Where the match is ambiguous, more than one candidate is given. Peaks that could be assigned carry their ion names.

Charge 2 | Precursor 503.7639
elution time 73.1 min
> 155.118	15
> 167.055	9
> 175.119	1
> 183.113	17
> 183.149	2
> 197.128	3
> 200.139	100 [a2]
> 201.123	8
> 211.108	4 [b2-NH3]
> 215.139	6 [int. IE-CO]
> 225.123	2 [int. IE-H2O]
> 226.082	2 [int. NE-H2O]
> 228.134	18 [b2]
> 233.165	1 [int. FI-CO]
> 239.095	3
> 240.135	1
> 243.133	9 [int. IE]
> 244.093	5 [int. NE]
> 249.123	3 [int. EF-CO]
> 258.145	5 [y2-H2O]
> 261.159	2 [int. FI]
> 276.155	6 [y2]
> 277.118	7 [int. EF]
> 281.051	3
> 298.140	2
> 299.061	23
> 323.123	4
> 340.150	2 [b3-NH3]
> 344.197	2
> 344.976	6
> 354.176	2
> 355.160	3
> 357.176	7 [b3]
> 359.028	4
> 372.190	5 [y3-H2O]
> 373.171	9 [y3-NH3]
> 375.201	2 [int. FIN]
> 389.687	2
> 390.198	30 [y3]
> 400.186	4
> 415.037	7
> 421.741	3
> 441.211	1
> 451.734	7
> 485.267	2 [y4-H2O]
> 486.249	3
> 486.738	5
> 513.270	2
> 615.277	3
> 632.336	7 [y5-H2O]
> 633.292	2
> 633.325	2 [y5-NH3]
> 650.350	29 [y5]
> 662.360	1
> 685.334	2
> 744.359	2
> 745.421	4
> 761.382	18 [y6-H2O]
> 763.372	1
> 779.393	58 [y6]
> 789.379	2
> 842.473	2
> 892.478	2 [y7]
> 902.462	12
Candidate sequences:
1. NIEFINEK - 99%
Elemental formula: C45H71N11O15
Mass error: +0.1 ppm
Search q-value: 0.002
Source protein: Sulfide-quinone reductase (sqr, O67931)
Species: Aquifex aeolicus
Neutral mass: 1005.513 Da
Order not shown by the fragments: F4-I5, E7-K8

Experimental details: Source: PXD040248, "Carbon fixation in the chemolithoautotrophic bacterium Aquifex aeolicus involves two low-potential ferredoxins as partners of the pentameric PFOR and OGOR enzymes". Biological source: Aquifex aeolicus. Recorded for this sample: strain: VF5; material: cells; medium: SME mineral medium with thiosulfate under H2/CO2; time: late exponential phase; extract: total protein extract (5% SDS), S-Trap digestion. Cleaved with trypsin. Data were collected with HCD fragmentation on Q Exactive.